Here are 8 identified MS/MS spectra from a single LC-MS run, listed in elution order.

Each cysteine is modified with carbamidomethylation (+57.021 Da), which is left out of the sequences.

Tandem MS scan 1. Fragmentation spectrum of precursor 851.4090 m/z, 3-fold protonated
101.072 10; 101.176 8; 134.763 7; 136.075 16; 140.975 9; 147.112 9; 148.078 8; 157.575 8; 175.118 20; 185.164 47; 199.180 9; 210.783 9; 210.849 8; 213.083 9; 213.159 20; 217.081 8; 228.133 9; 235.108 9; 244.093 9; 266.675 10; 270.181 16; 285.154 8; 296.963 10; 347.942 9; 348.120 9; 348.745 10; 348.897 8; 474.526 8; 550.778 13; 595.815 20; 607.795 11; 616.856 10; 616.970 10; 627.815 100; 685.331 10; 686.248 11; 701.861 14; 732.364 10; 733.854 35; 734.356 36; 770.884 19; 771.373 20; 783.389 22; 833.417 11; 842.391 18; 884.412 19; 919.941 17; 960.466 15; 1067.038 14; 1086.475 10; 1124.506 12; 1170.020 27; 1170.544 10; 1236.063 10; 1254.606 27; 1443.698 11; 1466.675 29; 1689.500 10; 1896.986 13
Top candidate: VLGAENEASDVPDPGHM[Oxidation]SEAQILR with an M+1 precursor (probable)
Formula: C106H171N31O40S
Calculated mass: 2550.2020 Da
Assignments:
* 627.815 = y11++
* 185.164 = a2
* 734.356 = y13++ M+1
* 733.854 = y13++
* 1170.020 = y22++
* 783.389 = y14++
* 213.159 = b2
* 175.118 = y1
* 595.815 = y11-CH4SO++
* 884.412 = y16++
* 919.941 = y17++
* 270.181 = b3
* 550.778 = y9++
* 101.072 = immonium Q
* 685.331 = y12++
* 244.093 = internal EN
* 217.081 = internal SE

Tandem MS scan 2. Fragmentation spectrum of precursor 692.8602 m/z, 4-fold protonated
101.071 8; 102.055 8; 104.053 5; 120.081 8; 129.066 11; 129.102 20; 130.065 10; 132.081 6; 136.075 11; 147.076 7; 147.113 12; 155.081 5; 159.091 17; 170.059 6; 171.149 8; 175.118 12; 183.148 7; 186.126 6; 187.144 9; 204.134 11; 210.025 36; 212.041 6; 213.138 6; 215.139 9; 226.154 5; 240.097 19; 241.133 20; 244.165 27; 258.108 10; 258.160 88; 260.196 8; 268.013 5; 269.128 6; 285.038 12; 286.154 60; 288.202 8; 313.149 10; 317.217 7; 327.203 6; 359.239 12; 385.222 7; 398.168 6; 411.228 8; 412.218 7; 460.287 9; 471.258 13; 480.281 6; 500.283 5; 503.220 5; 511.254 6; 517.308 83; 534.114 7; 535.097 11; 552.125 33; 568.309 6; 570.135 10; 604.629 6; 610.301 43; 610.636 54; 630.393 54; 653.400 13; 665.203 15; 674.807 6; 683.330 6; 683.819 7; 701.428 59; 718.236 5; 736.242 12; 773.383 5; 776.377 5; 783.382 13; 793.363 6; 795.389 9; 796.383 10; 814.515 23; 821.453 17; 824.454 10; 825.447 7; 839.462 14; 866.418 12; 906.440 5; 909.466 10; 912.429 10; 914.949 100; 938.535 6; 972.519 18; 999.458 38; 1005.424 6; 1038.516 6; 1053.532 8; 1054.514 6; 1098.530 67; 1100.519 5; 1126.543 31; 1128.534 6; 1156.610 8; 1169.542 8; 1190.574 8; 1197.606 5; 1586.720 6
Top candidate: DNKIPIASVPGENIQHGGDGGPLQQPK with an M+2 precursor (probable)
Formula: C119H192N36O40
Calculated mass: 2765.4097 Da
Assignments:
* 914.949 = y18++
* 610.636 = y18+++ M+1
* 610.301 = y18+++
* 244.165 = y2
* 129.102 = y1-H2O
* 821.453 = b8-H2O
* 839.462 = b8
* 471.258 = b4
* 866.418 = y17++
* 147.113 = y1
* 824.454 = y8
* 1190.574 = y12
* 102.055 = immonium E
* 411.228 = b8-H2O++
* 101.071 = immonium Q
* 1053.532 = y11
* 938.535 = b9
* 568.309 = b5
* 773.383 = y15++
* 906.440 = y18-NH3++
* 226.154 = y2-H2O
* 500.283 = y4

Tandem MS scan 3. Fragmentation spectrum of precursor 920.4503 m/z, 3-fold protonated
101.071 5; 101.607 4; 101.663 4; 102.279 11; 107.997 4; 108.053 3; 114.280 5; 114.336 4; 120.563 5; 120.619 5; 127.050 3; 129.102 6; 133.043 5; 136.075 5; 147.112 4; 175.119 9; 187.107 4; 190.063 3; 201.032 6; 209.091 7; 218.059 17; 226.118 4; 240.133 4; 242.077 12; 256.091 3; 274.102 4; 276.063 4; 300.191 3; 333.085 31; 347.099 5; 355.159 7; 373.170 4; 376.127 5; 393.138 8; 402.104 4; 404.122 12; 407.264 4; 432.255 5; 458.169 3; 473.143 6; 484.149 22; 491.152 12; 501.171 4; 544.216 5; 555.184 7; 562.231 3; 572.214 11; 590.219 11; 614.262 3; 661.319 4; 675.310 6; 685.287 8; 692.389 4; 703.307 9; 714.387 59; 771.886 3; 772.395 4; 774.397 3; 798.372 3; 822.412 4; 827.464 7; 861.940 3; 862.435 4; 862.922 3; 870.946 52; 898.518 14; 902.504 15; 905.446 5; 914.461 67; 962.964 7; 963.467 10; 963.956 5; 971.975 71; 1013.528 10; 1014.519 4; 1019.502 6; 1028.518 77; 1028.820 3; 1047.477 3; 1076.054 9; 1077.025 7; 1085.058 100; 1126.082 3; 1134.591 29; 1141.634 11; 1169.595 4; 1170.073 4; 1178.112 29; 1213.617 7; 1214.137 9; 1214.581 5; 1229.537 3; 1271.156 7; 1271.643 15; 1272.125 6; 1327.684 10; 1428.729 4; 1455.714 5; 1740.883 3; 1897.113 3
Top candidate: GCDASVLLDSPTNTGEKDALPNAGSLR with an M+1 precursor (secure)
Formula: C113H188N34O44S
Calculated mass: 2757.3239 Da
Assignments:
* 1085.058 = y21++
* 1028.518 = y20++
* 971.975 = y19++
* 914.461 = y18++
* 714.387 = y7
* 870.946 = y17++
* 333.085 = b3
* 1134.591 = y22++
* 1178.112 = y23++
* 218.059 = b2
* 898.518 = y9
* 404.122 = b4
* 491.152 = b5
* 590.219 = b6
* 572.214 = b6-H2O
* 1141.634 = y11
* 1327.684 = y13
* 1013.528 = y10
* 963.467 = y19-NH3++
* 175.119 = y1
* 1076.054 = y21-H2O++
* 703.307 = b7
* 685.287 = b7-H2O
* 1213.617 = y24++
* 1271.156 = y25++
* 962.964 = y19-H2O++
* 827.464 = y8
* 355.159 = internal EKD-H2O
* 675.310 = a7
* 473.143 = b5-H2O
* 1019.502 = y20-H2O++
* 905.446 = y18-H2O++
* 376.127 = a4
* 347.099 = internal CDA
* 432.255 = y4
* 133.043 = immonium C(cam)
* 274.102 = internal DAS
* 276.063 = internal CD
* 862.435 = y17-NH3++
* 373.170 = internal EKD
* 1169.595 = y23-NH3++
* 187.107 = internal SV
* 822.412 = y16++
* 1428.729 = y14
* 772.395 = y15++ M+1
* 190.063 = a2
* 300.191 = internal SVL
* 562.231 = a6
* 771.886 = y15++
* 861.940 = y17-H2O++
* 798.372 = b8-H2O
* 1740.883 = y17
* 1126.082 = y22-NH3++
* 256.091 = internal DAS-H2O

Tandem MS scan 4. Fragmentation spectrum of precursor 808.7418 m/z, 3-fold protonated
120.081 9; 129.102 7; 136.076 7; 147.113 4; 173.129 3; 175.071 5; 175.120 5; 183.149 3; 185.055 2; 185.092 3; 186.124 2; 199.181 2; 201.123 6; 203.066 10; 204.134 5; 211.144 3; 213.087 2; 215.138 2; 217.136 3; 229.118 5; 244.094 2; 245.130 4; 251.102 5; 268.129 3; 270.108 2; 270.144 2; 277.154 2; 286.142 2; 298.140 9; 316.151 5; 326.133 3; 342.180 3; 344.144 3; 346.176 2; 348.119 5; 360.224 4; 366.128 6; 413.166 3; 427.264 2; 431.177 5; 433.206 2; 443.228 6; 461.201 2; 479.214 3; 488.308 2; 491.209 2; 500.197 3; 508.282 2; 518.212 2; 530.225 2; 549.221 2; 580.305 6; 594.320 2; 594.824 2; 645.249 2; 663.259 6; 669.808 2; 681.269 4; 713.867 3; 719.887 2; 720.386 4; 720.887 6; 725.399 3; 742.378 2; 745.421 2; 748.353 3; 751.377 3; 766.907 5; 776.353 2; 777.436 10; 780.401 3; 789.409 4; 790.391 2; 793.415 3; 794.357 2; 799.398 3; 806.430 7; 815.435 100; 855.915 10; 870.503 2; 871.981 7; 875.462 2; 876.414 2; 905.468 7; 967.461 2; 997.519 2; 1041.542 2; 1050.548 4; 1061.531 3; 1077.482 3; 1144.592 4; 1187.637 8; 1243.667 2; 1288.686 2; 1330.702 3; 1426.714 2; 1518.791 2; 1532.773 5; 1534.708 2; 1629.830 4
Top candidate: DSLDSYIPPFTPGKPLDGYGVGK with an M+1 precursor (secure)
Formula: C112H167N25O35
Calculated mass: 2422.2056 Da
Assignments:
* 815.435 = y16++
* 203.066 = b2
* 298.140 = b3-H2O
* 120.081 = immonium F
* 1187.637 = y12
* 806.430 = y16-H2O++
* 905.468 = y9
* 136.076 = immonium Y
* 871.981 = y17++
* 129.102 = y1-H2O
* 663.259 = b6-H2O
* 443.228 = internal PPFT
* 201.123 = internal SL
* 580.305 = y6
* 366.128 = internal DSY
* 766.907 = y15++
* 316.151 = b3
* 431.177 = b4
* 251.102 = internal SY
* 204.134 = y2
* 175.071 = a2
* 229.118 = internal LD
* 348.119 = internal DSY-H2O
* 147.113 = y1
* 681.269 = b6
* 360.224 = y4
* 245.130 = internal PF
* 479.214 = internal LDSY
* 500.197 = b5-H2O
* 183.149 = internal IP-CO
* 211.144 = internal IP
* 342.180 = internal PPF
* 413.166 = b4-H2O
* 799.398 = b15-H2O++
* 173.129 = internal SL-CO
* 185.055 = b2-H2O
* 346.176 = internal PFT
* 518.212 = b5
* 594.824 = y12++ M+1
* 794.357 = b7
* 776.353 = b7-H2O
* 508.282 = y10-H2O++
* 594.320 = y12++
* 186.124 = y2-H2O
* 277.154 = internal YI
* 1288.686 = y13

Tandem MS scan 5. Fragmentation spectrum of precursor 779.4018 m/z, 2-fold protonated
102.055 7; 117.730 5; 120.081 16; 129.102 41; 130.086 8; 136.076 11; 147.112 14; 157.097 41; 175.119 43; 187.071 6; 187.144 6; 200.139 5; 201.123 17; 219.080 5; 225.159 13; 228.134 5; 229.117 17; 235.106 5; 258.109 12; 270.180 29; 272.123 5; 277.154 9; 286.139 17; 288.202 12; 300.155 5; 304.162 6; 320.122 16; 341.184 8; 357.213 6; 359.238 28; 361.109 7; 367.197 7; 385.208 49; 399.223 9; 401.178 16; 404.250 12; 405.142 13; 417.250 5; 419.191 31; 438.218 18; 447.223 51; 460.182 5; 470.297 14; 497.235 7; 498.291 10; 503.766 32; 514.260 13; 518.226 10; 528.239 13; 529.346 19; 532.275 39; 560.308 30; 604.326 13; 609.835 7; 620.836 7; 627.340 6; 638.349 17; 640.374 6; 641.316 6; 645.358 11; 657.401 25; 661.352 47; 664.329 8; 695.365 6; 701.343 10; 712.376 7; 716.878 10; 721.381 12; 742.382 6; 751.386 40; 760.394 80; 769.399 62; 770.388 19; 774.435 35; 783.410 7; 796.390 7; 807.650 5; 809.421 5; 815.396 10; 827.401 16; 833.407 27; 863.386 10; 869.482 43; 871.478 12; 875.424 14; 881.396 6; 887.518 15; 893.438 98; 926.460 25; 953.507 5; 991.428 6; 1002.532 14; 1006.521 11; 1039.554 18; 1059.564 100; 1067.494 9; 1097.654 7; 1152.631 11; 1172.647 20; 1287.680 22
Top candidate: DAAM[Oxidation]LLVYQDVFR with an M+1 precursor (probable)
Formula: C70H109N17O21S
Calculated mass: 1555.7705 Da
Assignments:
* 893.438 = b8
* 175.119 = y1
* 926.460 = y7
* 770.388 = precursor-NH3++
* 1039.554 = y8
* 827.401 = y6
* 120.081 = immonium F
* 875.424 = b8-H2O
* 405.142 = b4
* 721.381 = y12++
* 258.109 = b3
* 1152.631 = y9
* 136.076 = immonium Y
* 518.226 = b5
* 664.329 = y5
* 712.376 = b7-H2O
* 187.071 = b2

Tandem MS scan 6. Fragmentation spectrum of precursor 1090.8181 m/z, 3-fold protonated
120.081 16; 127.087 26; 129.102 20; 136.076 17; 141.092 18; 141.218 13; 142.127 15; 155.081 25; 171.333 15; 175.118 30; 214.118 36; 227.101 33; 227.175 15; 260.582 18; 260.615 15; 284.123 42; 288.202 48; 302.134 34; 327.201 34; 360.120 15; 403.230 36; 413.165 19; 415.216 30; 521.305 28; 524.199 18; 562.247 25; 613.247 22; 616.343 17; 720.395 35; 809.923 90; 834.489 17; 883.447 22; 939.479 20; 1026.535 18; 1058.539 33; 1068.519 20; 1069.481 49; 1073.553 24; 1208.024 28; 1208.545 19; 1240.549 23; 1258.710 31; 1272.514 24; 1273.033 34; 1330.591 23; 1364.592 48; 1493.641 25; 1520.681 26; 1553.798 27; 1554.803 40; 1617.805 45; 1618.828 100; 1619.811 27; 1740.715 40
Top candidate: GPEEEALEM[Oxidation]EPEEDSHLFDEGFVDNFLK with an M+2 precursor (probable)
Formula: C143H206N32O54S
Calculated mass: 3267.4078 Da
Assignments:
* 1069.481 = y18++
* 284.123 = b3
* 521.305 = y4
* 127.087 = a2
* 155.081 = b2
* 613.247 = b6
* 1068.519 = y9
* 129.102 = y1-H2O
* 939.479 = y8
* 413.165 = b4
* 524.199 = b5-H2O
* 120.081 = immonium F

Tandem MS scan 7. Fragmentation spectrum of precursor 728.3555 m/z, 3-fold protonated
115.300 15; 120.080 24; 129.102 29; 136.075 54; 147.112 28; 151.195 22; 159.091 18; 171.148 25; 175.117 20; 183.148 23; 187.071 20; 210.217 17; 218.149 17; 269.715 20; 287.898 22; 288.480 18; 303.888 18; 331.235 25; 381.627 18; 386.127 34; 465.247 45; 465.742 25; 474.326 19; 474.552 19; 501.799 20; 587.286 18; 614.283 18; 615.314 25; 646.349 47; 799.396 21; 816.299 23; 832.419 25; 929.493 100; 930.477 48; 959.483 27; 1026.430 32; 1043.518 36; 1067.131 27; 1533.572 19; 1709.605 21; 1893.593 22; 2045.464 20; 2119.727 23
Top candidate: GGSSDPADEPLLNPWWELAK with an M+1 precursor (probable)
Formula: C99H144N24O32
Calculated mass: 2181.0378 Da
Source protein: Lipoxygenase domain-containing protein (AXG93_312s1140, A0A176W6R5)
Assignments:
* 929.493 = y7
* 646.349 = y5
* 465.247 = y7++
* 1043.518 = y8
* 386.127 = b5-H2O
* 1026.430 = b11
* 129.102 = y1-H2O
* 147.112 = y1
* 832.419 = y6
* 331.235 = y3
* 816.299 = b9
* 159.091 = immonium W
* 218.149 = y2

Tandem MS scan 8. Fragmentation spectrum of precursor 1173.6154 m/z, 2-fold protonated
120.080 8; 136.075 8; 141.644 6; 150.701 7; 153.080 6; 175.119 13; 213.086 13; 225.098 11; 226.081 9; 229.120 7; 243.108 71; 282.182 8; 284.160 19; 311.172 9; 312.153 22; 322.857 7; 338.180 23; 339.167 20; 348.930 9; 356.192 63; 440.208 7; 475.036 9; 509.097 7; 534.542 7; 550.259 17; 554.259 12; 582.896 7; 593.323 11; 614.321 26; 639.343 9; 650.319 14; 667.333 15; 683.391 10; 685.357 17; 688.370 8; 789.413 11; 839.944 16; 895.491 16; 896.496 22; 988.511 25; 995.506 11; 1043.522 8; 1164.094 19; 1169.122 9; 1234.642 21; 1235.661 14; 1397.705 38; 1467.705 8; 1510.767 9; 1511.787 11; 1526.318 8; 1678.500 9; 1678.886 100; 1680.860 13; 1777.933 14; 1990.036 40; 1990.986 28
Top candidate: QNIPDVPAIYFVQATASNIQR with an M+1 precursor (secure)
Formula: C105H165N29O32
Calculated mass: 2344.2175 Da
Assignments:
* 1678.886 = y15
* 243.108 = b2
* 356.192 = b3
* 1990.036 = y18
* 1397.705 = y12
* 988.511 = y9
* 338.180 = b3-H2O
* 312.153 = internal PDV
* 1234.642 = y11
* 339.167 = b3-NH3
* 1164.094 = precursor-H2O++
* 550.259 = b5-H2O
* 839.944 = y15++
* 667.333 = b6
* 1777.933 = y16
* 650.319 = b6-NH3
* 213.086 = internal PD
* 175.119 = y1
* 789.413 = y7
* 225.098 = b2-H2O
* 995.506 = y18++
* 593.323 = internal PDVPAI
* 1510.767 = y13
* 639.343 = a6
* 226.081 = b2-NH3
* 136.075 = immonium Y
* 120.080 = immonium F
* 688.370 = y6
* 282.182 = internal PAI
* 440.208 = internal NIPD

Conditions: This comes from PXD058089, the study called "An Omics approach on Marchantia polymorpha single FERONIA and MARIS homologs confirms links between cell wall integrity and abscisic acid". organism=Marchantia polymorpha. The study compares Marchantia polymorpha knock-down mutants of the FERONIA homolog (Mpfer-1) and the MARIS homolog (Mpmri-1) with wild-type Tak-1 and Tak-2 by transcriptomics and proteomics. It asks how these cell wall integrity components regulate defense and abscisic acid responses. Conditions of this sample: run type: fraction series; material: thallus with rhizoids; pooled conditions: Tak-1, Tak-2, Mpfer-1, Mpmri-1; extract: strong cation exchange fractionation; fraction: SCX fraction 6. The protease used was trypsin. Spectra were acquired by HCD fragmentation; the instrument was Q Exactive Plus.